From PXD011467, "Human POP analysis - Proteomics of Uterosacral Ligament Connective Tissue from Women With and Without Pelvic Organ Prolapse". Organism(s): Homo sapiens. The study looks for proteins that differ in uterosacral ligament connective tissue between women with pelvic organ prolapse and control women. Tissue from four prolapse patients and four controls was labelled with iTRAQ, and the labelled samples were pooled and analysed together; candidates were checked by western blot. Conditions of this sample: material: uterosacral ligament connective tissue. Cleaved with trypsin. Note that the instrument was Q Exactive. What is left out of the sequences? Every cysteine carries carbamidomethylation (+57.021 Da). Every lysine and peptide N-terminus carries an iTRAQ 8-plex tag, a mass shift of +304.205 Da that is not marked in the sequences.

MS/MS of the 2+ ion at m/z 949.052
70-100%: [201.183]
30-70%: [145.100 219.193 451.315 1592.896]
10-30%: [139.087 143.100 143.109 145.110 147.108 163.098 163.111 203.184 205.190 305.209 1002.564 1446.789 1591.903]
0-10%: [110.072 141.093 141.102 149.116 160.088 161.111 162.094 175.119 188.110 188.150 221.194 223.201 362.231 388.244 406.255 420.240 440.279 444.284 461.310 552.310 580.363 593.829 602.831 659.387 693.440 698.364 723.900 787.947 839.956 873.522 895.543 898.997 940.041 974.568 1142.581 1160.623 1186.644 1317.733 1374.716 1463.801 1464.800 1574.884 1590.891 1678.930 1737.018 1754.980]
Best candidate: VAGILDTETLEK
ID confidence: more likely than not, 65%
Precursor neutral mass: 1896.089 Da
Interpreted peaks:
- 305.209: cleaved tag
- 451.315: y1
- 580.363: y2
- 693.440: y3
- 873.522: b6
- 940.041: p-H2O++
- 974.568: b7
- 1186.644: b9-H2O
- 1317.733: b10
- 1446.789: b11